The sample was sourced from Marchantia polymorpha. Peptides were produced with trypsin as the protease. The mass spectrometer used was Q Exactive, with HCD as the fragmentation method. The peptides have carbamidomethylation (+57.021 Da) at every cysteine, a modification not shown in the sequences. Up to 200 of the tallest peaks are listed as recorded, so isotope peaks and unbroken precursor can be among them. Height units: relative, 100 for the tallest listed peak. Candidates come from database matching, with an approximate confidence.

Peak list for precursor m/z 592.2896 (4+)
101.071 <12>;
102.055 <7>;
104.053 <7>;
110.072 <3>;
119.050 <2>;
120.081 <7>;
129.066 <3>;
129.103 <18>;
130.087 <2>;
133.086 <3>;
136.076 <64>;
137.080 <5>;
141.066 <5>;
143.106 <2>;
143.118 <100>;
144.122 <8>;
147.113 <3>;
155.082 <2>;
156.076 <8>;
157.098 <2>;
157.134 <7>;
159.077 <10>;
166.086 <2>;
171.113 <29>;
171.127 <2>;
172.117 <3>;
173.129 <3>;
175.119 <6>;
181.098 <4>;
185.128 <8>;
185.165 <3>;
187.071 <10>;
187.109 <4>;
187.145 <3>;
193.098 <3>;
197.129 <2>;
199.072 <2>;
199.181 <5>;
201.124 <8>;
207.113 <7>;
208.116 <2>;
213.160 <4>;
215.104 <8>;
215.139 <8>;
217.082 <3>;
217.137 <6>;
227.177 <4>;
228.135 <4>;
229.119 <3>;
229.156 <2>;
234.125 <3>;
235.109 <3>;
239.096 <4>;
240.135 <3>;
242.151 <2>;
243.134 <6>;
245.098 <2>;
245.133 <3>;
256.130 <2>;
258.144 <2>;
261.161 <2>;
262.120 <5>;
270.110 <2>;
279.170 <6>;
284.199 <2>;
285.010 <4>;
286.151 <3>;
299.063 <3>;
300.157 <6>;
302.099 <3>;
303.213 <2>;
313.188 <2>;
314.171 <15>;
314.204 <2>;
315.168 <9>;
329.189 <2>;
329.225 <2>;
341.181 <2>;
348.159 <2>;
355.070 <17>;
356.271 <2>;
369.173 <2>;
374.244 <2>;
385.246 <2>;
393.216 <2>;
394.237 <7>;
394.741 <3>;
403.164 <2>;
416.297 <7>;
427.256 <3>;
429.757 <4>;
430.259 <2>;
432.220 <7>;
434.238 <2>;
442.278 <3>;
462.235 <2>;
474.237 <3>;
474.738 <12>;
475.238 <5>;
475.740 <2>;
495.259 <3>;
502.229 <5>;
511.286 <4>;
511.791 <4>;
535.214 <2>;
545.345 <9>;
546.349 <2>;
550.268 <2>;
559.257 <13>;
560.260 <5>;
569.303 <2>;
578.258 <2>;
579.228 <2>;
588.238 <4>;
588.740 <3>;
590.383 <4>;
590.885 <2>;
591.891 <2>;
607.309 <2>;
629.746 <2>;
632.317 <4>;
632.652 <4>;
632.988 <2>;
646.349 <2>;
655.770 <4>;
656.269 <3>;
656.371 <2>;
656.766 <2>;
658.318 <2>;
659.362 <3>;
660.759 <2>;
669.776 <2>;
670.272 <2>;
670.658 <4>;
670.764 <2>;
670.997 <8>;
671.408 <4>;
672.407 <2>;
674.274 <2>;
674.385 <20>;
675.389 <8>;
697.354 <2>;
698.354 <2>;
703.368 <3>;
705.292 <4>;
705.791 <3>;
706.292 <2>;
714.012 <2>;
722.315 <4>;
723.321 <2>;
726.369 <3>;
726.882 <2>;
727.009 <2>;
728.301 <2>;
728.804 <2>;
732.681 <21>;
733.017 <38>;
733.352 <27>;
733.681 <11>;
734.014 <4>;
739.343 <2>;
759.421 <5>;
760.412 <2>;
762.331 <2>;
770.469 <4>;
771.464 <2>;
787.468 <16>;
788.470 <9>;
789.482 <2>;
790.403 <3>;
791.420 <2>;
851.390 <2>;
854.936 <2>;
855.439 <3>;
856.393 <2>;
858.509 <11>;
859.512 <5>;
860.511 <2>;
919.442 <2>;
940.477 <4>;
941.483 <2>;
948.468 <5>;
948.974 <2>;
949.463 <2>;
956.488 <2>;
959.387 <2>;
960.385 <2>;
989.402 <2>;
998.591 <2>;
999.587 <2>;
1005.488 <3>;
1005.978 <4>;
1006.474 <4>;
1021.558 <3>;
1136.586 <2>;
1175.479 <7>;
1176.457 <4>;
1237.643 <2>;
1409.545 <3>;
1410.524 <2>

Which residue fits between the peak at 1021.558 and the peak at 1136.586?
The difference is 115.028, which corresponds to aspartate (D), residue mass 115.027.

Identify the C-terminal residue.
Lysine (K)

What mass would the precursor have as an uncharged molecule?
2365.129 Da, the result of (m/z minus 1.00728) times 4.

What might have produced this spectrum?
* AVGEDGEEKDVTDYALEELRK (0.99)

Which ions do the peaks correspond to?
147.113 → y1
303.213 → y2
416.297 → y3
545.345 → y4
674.385 → y5
787.468 → y6
394.237 → y6++
858.509 → y7
429.757 → y7++
1021.558 → y8
511.286 → y8++
1136.586 → y9
1237.643 → y10
726.369 → y12++
854.936 → y14++
632.317 → y16+++
1005.488 → y17++
670.658 → y17+++
732.681 → y19+++
171.113 → b2
228.135 → b3
129.103 → y1-H2O
130.087 → y1-NH3
656.371 → y5-H2O
143.118 → a2
157.098 → internal-VG
157.134 → internal-AL-CO
159.077 → internal-GE-CO
173.129 → internal-VT-CO
185.128 → internal-AL
187.071 → internal-GE
187.109 → internal-DV-CO
199.072 → internal-TD-H2O
201.124 → internal-VT
207.113 → internal-YA-CO
215.104 → internal-DV
215.139 → internal-LE-CO
217.082 → internal-TD
235.109 → internal-YA
240.135 → internal-EK-H2O
243.134 → internal-LE
258.144 → internal-EK
302.099 → internal-GED
314.171 → internal-ALE
102.055 → immonium E
136.076 → immonium Y
137.080 → immonium Y iso1
144.122 → a2 iso1
172.117 → b2 iso1
208.116 → internal-YA-CO iso1
394.741 → y6++ iso1
430.259 → y7++ iso1
511.791 → y8++ iso1
546.349 → y4 iso1
632.652 → y16+++ iso1
632.988 → y16+++ iso2
670.997 → y17+++ iso1
675.389 → y5 iso1
733.017 → y19+++ iso1
733.352 → y19+++ iso2
733.681 → y19+++ iso3
788.470 → y6 iso1
855.439 → y14++ iso1
859.512 → y7 iso1
860.511 → y7 iso2

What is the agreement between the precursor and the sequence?
m/z calculated: 592.2894. Resulting error: +0.3 ppm.

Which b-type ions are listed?
b2 and b3.

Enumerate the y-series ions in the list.
y1, y2, y3, y4, y5, y6, y7, y8, y9, y10, y12, y14, y16, y17 and y19.

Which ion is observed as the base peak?
m/z 143.118, ion a2, the first 2 residues (AV), charge 1+, minus CO.